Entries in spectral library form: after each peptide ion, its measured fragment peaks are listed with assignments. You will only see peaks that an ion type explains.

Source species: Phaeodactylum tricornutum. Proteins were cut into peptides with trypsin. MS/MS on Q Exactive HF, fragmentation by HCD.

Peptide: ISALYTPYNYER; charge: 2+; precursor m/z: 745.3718
102.06 <63>[imm E] 112.09 <55>[imm R-NH3] 136.08 <599>[imm Y] 157.13 <144>[int(AL-CO)] 158.09 <53>[y1-NH3] 159.08 <90>[int(SA)] 173.13 <267>[a2] 175.12 <611>[y1]
183.11 <650>[b2-H2O] 185.13 <88>[int(AL)] 201.12 <210>[b2] 254.15 <908>[b3-H2O] 272.16 <486>[b3] 375.17 <85>[int(PYN)] 824.36 <55>[y6-NH3] 841.39 <1000>[y6]
942.43 <502>[y7] 1087.48 <60>[y8-H2O] 1105.49 <626>[y8] 1289.63 <57>[y10]
Estimated probability: 99%